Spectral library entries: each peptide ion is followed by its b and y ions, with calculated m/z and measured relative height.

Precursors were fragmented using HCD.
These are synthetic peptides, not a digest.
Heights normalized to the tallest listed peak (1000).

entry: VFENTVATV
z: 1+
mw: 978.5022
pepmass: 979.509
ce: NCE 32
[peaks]
{591.277, 1000} <b5>
{247.144, 982} <b2>
{376.187, 589} <b3>
{490.230, 375} <b4>
{690.346, 196} <b6>
{290.171, 71} <y3>
{761.383, 71} <b7>

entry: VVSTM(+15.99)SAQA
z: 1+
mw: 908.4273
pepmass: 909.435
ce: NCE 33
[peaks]
{199.144, 1000} <b2>
{218.114, 696} <y2>
{534.259, 671} <b5>
{523.218, 570} <y5>
{692.328, 494} <b7>
{286.176, 342} <b3>
{387.224, 342} <b4>
{624.266, 342} <y6>
{621.291, 329} <b6>
{820.387, 329} <b8>
{376.183, 291} <y4>
{289.151, 240} <y3>
{711.298, 240} <y7>

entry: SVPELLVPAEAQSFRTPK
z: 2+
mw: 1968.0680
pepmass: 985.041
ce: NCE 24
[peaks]
{891.991, 1000} <y16++>
{1231.643, 1000} <y11>
{639.371, 143} <b6>
{1330.711, 143} <y12>

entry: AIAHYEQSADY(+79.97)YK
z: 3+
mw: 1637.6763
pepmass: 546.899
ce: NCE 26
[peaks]
{668.233, 1000} <y4>
{826.302, 630} <y6>
{739.270, 610} <y5>
{727.785, 600} <y11++>
{685.330, 320} <b6>
{553.206, 240} <y3>
{813.389, 210} <b7>
{185.128, 190} <b2>
{370.139, 130} <y5++>
{407.198, 130} <b7++>
{450.714, 130} <b8++>
{900.421, 130} <b8>
{310.176, 90} <y2>
{413.655, 80} <y6++>
{147.113, 70} <y1>
{556.288, 70} <b5>
{334.620, 60} <y4++>
{692.266, 60} <y10++>
{1246.466, 60} <y9>
{343.169, 50} <b6++>
{393.224, 50} <b4>
{784.327, 50} <y12++>
{256.166, 10} <b3>
{1083.403, 10} <y8>

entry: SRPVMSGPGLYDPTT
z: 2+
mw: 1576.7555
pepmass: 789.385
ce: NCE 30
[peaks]
{1260.604, 1000} <b12>
{318.166, 870} <y3>
{1145.577, 290} <b11>
{982.514, 220} <b10>
{433.193, 160} <y4>
{221.113, 130} <y2>
{869.430, 130} <b9>
{244.140, 120} <b2>
{571.302, 110} <b5>
{715.356, 110} <b7>
{491.761, 90} <b10++>
{658.334, 80} <b6>
{440.262, 70} <b4>
{435.219, 50} <b9++>
{630.806, 40} <b12++>
{863.415, 40} <y8>
{679.332, 30} <b13++>
{120.066, 20} <y1>
{573.292, 20} <b11++>
{596.256, 20} <y5>
{729.856, 20} <b14++>
{920.436, 20} <y9>
{1334.630, 20} <y13>
{406.708, 10} <b8++>
{1007.468, 10} <y10>

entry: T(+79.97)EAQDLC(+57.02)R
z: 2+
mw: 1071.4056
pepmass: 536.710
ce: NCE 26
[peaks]
{691.319, 1000} <y5>
{762.356, 410} <y6>
{563.261, 230} <y4>
{891.399, 200} <y7>
{448.234, 120} <y3>
{335.150, 100} <y2>
{381.682, 70} <y6++>
{175.119, 60} <y1>
{346.163, 40} <y5++>
{382.101, 30} <b3>
{311.064, 20} <b2>
{446.203, 20} <y7++>

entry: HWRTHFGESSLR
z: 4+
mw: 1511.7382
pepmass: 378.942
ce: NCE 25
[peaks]
{359.680, 1000} <b5++>
{375.235, 710} <y3>
{462.267, 620} <y4>
{461.725, 570} <b7++>
{526.246, 510} <b8++>
{288.203, 480} <y2>
{351.167, 420} <b8+++>
{308.153, 250} <b7+++>
{175.119, 240} <y1>
{433.214, 150} <b6++>
{289.145, 100} <b6+++>
{380.177, 100} <b9+++>
{569.763, 90} <b9++>
{591.310, 80} <y5>
{648.331, 80} <y6>
{231.637, 70} <y4++>
{188.121, 50} <y3++>
{581.294, 50} <b4>
{718.353, 50} <b5>
{324.146, 40} <b2>
{240.123, 30} <b5+++>
{459.234, 30} <y11+++>
{144.605, 10} <y2++>
{291.151, 10} <b4++>
{398.203, 10} <y7++>

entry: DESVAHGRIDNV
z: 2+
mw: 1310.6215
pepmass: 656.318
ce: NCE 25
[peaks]
{534.283, 1000} <y10++>
{673.363, 950} <y6>
{810.422, 830} <y7>
{540.757, 810} <b10++>
{881.459, 790} <y8>
{597.779, 740} <b11++>
{598.805, 740} <y11++>
{332.109, 490} <b3>
{639.273, 430} <b6>
{441.233, 380} <y8++>
{405.714, 330} <y7++>
{245.077, 320} <b2>
{490.767, 260} <y9++>
{431.177, 190} <b4>
{502.214, 190} <b5>
{1067.559, 110} <y10>
{232.129, 100} <y2>
{483.244, 90} <b9++>
{980.527, 90} <y9>
{426.702, 80} <b8++>
{616.341, 80} <y5>
{1080.507, 80} <b10>
{965.480, 60} <b9>
{852.396, 50} <b8>
{347.156, 40} <y3>
{696.295, 40} <b7>
{460.240, 30} <y4>
{118.086, 20} <y1>

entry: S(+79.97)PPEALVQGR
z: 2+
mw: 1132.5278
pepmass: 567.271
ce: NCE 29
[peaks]
{869.484, 1000} <y8>
{772.431, 870} <y7>
{483.772, 450} <y9++>
{643.389, 300} <y6>
{435.246, 240} <y8++>
{572.352, 180} <y5>
{459.267, 160} <y4>
{360.199, 80} <y3>
{232.140, 60} <y2>
{175.119, 30} <y1>

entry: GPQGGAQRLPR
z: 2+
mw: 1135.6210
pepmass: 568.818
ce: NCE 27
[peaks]
{272.172, 1000} <y2>
{865.464, 968} <b9>
{175.119, 619} <y1>
{385.256, 540} <y3>
{155.081, 397} <b2>
{540.307, 365} <y10++>
{752.380, 349} <b8>
{962.517, 349} <b10>
{427.751, 317} <y8++>
{854.495, 238} <y8>
{491.781, 222} <y9++>
{283.140, 190} <b3>
{399.241, 111} <y7++>
{481.762, 111} <b10++>

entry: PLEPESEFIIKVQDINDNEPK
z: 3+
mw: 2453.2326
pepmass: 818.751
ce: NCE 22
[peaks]
{1058.034, 1000} <y18++>
{340.187, 354} <b3>
{1122.555, 354} <y19++>
{211.144, 185} <b2>
{813.425, 138} <b14++>
{244.166, 62} <y2>
{984.502, 62} <b17++>
{1179.097, 62} <y20++>
{650.331, 46} <y11++>
{691.882, 46} <b12++>
{836.949, 46} <y14++>
{944.432, 46} <y8>
{1072.491, 46} <y9>
{1106.044, 46} <b19++>
{1155.593, 46} <b10>
{1171.559, 46} <y10>
{944.986, 31} <y16++>
{1042.509, 31} <b9>
{487.251, 15} <y4>

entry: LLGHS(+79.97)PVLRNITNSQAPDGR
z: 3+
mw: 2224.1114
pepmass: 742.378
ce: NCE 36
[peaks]
{819.440, 1000} <y15++>
{232.140, 590} <y2>
{444.220, 140} <y4>
{945.438, 130} <y9>
{844.391, 120} <y8>
{515.257, 110} <y5>
{730.348, 110} <y7>
{175.119, 70} <y1>
{664.837, 70} <y12++>
{721.379, 70} <y13++>
{643.316, 60} <y6>
{1172.565, 60} <y11>
{227.175, 50} <b2>
{421.256, 40} <b4>
{584.305, 30} <b10++>
{770.913, 30} <y14++>
{902.939, 30} <y16++>
{1058.522, 30} <y10>
{222.614, 10} <y4++>
{784.375, 10} <b7>
{897.459, 10} <b8>

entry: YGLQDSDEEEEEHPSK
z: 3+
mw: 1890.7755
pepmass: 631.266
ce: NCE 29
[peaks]
{331.198, 1000} <y3>
{864.863, 890} <y15++>
{715.781, 830} <y12++>
{779.811, 640} <y13++>
{221.092, 560} <b2>
{855.384, 480} <y7>
{726.342, 340} <y6>
{836.353, 340} <y14++>
{658.268, 260} <y11++>
{984.427, 250} <y8>
{468.257, 240} <y4>
{597.299, 220} <y5>
{614.752, 220} <y10++>
{334.176, 200} <b3>
{1430.555, 190} <y12>
{557.238, 170} <y9++>
{779.321, 160} <b7>
{1113.469, 160} <y9>
{147.113, 150} <y1>
{234.145, 140} <y2>
{462.235, 140} <b4>
{577.262, 100} <b5>
{908.363, 100} <b8>
{1315.528, 100} <y11>
{428.196, 60} <y7++>
{492.717, 60} <y8++>